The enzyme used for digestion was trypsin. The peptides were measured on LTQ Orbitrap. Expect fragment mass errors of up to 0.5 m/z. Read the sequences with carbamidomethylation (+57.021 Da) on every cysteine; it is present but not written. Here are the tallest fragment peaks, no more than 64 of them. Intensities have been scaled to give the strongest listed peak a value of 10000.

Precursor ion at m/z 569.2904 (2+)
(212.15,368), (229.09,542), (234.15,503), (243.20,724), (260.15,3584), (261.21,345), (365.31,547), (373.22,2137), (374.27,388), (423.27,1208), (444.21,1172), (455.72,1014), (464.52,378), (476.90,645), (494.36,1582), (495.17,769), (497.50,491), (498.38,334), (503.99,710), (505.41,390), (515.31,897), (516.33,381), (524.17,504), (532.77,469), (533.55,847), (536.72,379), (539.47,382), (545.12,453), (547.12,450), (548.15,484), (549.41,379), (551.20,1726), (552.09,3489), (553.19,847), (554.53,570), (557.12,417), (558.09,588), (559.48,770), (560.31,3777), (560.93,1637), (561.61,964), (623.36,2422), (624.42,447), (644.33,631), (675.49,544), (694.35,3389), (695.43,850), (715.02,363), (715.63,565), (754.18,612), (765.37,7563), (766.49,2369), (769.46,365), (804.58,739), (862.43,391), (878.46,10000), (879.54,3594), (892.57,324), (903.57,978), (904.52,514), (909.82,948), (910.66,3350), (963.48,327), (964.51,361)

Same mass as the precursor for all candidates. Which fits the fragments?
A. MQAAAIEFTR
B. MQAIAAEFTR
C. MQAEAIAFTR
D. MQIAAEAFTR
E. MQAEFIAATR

The answer is D.

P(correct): 99%
Peaks accounted for:
m/z 243.20: b2-NH3
m/z 260.15: b2
m/z 373.22: b3
m/z 374.27: b3 iso1
m/z 423.27: y3
m/z 444.21: b4
m/z 494.36: y4
m/z 515.31: b5
m/z 516.33: b5 iso1
m/z 560.31: precursor-H2O++
m/z 623.36: y5
m/z 624.42: y5 iso1
m/z 644.33: b6
m/z 694.35: y6
m/z 695.43: y6 iso1
m/z 765.37: y7
m/z 766.49: y7 iso1
m/z 862.43: b8
m/z 878.46: y8
m/z 879.54: y8 iso1
m/z 963.48: b9